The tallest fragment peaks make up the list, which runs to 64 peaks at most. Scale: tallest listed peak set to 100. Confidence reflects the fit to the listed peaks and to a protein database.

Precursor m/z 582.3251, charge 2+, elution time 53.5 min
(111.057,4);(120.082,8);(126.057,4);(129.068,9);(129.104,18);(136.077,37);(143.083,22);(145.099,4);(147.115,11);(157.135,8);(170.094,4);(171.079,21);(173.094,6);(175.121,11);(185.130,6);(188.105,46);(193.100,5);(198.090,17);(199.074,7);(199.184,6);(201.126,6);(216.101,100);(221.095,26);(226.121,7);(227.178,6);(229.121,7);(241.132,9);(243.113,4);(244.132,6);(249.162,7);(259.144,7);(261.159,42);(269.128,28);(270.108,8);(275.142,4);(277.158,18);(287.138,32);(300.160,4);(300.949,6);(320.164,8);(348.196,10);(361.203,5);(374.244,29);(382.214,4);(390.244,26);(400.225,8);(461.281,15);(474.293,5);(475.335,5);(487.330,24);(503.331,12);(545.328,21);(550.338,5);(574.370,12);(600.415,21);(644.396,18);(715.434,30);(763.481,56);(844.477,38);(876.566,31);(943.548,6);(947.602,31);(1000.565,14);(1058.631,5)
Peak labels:
175.121 y(1) +R
361.203 y(2) +W
474.293 y(3) +L
545.328 y(4) +A
644.396 y(5) +V
715.434 y(6) +A
844.477 y(7) +E
943.548 y(8) +V
1000.565 y(9) +G
221.095 b(2) +YG
320.164 b(3) +V
193.100 a(2)
300.160 int VEA
136.077 imm(Y)
Call: YGVEAVALWR
Assignment confidence: 90%
Elemental formula: C55H82N14O14 | Monoisotopic mass: 1162.6135 Da | Mass error: +19.0 ppm | Explained intensity: 22% | Measured neutral mass: 1162.636 Da
Probably mixed in: NTAIYLLINK/2 at m/z 581.85, with y(1) 147.115, b(2) 216.101, y(2) 261.159, b(3) 287.138, y(3) 374.244, b(4) 400.225, y(4) 487.330, y(5) 600.415, y(6) 763.481, y(7) 876.566, y(8) 947.602

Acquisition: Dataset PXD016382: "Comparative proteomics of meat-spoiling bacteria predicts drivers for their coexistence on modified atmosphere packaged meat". Recorded for this sample: material: bacterial cells; medium: meat simulation medium; time: exponential growth phase. Protease for the digest: trypsin. Acquired on Q Exactive HF-X with HCD.